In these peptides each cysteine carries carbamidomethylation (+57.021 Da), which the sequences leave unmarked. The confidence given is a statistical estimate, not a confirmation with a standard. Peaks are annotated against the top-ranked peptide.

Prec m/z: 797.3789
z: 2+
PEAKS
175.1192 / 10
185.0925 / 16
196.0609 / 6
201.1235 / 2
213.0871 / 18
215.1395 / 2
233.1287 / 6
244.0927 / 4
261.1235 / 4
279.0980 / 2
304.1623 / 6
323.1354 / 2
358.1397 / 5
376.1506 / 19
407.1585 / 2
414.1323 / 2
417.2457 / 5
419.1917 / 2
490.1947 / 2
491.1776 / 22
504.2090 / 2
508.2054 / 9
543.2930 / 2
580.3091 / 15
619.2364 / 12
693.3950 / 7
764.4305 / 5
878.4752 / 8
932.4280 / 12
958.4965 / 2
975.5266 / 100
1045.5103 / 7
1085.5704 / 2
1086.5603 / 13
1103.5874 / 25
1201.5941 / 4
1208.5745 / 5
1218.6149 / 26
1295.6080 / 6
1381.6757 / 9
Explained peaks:
| m/z | ion |
|---|---|
| 175.1192 | y(1) +R |
| 304.1623 | y(2) +E |
| 417.2457 | y(3) +I |
| 580.3091 | y(4) +Y |
| 693.3950 | y(5) +I |
| 764.4305 | y(6) +A |
| 878.4752 | y(7) +N |
| 975.5266 | y(8) +P |
| 1103.5874 | y(9) +Q |
| 1218.6149 | y(10) +D |
| 1381.6757 | y(11) +Y |
| 213.0871 | b(2) +DP |
| 376.1506 | b(3) +Y |
| 491.1776 | b(4) +D |
| 619.2364 | b(5) +Q |
| 958.4965 | y(8)-NH3 |
| 1085.5704 | y(9)-H2O |
| 1086.5603 | y(9)-NH3 |
| 543.2930 | y(9)-H2O^2 |
| 1201.5941 | y(10)-NH3 |
| 358.1397 | b(3)-H2O |
| 185.0925 | a(2) |
| 233.1287 | internal PY-CO |
| 244.0927 | internal DQ |
| 261.1235 | internal PY |
| 279.0980 | internal YD |
| 407.1585 | internal YDQ |
| 504.2090 | internal PYDQ |
Top candidate: DPYDQPNAIYIER - 99%
Chemical formula: C71H104N18O24; Calculated monoisotopic mass: 1592.7471 Da; Share of listed intensity explained: 86%; Backbone bonds with an ion: 11 of 12; Protein's organism: Mus musculus; Neutral mass: 1592.743 Da

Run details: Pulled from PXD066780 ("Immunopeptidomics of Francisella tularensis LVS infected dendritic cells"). Measurement was carried out with no protease digestion. The mass spectrometer was Q Exactive.